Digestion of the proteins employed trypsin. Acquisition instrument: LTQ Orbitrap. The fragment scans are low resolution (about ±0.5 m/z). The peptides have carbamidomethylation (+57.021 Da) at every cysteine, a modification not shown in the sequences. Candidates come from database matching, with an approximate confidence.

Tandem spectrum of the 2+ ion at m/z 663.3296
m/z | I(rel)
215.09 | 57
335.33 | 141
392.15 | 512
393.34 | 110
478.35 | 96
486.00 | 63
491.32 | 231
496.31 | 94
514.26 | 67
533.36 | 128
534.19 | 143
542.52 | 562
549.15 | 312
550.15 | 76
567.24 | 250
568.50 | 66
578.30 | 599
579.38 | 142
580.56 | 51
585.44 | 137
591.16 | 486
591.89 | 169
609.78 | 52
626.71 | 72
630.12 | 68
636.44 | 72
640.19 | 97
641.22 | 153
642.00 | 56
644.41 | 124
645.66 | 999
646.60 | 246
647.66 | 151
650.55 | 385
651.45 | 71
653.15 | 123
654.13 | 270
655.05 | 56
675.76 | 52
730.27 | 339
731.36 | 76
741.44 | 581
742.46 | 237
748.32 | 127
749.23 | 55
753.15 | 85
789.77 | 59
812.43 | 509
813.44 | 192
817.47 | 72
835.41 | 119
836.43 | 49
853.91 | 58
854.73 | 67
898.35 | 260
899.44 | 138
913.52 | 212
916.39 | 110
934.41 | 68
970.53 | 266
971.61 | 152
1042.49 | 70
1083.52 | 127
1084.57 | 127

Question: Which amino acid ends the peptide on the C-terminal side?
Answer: Arginine (R)

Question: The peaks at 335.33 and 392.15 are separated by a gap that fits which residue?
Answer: The gap equals 56.82 and corresponds to glycine (G), which has a residue mass of 57.02.

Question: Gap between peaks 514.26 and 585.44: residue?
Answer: A difference of 71.18 is observed; it matches alanine (A), residue mass 71.04.

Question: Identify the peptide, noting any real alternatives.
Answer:
- EILGTAYSVGCR - 99%

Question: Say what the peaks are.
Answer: a(2) (215.09), y(2) (335.33), y(3) (392.15), y(3) isotope (393.34), y(9) 2+ (486.00), y(4) (491.32), b(5)-H2O (496.31), b(5) (514.26), y(10)-H2O 2+ (533.36), y(10) 2+ (542.52), y(5) (578.30), y(5) isotope (579.38), b(6) (585.44), y(6) (741.44), y(6) isotope (742.46), b(7) (748.32), b(7) isotope (749.23), y(7) (812.43), y(7) isotope (813.44), b(8)-H2O (817.47), b(8) (835.41), b(8) isotope (836.43), y(8) (913.52), b(9) (934.41), y(9) (970.53), y(9) isotope (971.61), y(10) (1083.52)

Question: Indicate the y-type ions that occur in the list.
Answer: y2, y3, y4, y5, y6, y7, y8, y9 and y10.

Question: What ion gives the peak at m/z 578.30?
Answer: m/z 578.30 is assigned as y(5), that is, the last 5 residues (SVGCR), charge 1+.